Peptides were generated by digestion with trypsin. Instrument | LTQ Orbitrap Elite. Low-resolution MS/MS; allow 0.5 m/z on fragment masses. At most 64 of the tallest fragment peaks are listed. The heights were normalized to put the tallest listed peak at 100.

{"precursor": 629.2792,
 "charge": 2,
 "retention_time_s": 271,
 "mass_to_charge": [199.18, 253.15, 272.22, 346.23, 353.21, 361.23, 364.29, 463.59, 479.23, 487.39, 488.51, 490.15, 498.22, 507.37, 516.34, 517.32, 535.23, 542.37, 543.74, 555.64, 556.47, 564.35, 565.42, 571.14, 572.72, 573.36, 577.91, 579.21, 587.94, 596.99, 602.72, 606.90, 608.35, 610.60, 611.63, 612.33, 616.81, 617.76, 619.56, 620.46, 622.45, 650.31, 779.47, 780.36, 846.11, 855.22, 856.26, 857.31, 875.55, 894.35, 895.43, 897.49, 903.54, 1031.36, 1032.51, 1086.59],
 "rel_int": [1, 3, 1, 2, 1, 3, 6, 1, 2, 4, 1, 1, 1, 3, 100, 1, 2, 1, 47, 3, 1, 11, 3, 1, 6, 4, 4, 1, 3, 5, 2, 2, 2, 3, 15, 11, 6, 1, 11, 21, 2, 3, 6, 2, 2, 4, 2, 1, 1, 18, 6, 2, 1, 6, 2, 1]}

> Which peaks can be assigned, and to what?
361.23 = y3, 650.31 = y5, 779.47 = y6, 894.35 = y7, 1031.36 = y8, 516.34 = y8++, 572.72 = y9++, 364.29 = b3, 479.23 = b4, 608.35 = b5, 507.37 = y8-H2O++, 346.23 = b3-H2O, 620.46 = parent-H2O++, 780.36 = y6 isotope, 895.43 = y7 isotope, 1032.51 = y8 isotope

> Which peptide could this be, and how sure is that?
- LLHDEC[+57.0215]EGER 99%

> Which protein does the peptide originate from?
Uncharacterized protein (Tb03.27C5.550, Q57ZK7), residues 1003 to 1012.